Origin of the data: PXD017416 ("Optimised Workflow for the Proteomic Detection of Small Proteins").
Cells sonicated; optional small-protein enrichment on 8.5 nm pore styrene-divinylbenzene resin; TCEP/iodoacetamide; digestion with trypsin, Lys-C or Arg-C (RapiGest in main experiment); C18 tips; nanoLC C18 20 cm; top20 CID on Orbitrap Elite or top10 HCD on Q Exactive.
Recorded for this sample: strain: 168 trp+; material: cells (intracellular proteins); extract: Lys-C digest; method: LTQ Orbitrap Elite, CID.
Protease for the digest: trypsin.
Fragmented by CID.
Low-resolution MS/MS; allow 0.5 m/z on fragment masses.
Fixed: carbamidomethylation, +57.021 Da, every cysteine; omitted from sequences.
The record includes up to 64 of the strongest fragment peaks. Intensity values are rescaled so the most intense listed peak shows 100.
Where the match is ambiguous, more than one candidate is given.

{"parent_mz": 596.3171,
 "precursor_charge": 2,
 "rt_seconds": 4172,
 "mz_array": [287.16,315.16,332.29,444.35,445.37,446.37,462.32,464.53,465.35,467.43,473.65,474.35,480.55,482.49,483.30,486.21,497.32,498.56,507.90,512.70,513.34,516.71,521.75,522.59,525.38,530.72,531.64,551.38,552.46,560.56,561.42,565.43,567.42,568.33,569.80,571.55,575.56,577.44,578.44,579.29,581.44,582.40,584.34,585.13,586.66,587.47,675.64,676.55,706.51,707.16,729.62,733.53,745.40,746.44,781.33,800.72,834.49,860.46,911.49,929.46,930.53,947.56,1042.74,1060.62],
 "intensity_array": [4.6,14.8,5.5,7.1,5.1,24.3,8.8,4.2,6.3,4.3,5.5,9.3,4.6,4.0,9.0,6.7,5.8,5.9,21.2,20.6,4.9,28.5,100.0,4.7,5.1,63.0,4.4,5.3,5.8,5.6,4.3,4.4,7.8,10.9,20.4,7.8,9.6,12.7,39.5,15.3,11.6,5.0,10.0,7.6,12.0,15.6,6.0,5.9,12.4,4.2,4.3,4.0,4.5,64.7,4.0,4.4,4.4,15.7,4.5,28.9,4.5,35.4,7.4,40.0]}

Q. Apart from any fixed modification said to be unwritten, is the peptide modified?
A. No reportable modification.

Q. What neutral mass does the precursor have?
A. (m/z − 1.00728) × 2 = 1190.620 Da.

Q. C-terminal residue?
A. It is leucine or isoleucine (L/I).

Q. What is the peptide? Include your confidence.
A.
* ELDQLFNSIL, probability 0.99

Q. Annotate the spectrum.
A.
ion	m/z
y3	332.29
y4	446.37
b4	486.21
b5-H2O	581.44
p-H2O^2	587.47
y6	706.51
b6	746.44
y7	834.49
b7	860.46
b8-H2O	929.46
b8	947.56
b9	1060.62

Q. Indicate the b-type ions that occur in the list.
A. b4, b6, b7, b8 and b9.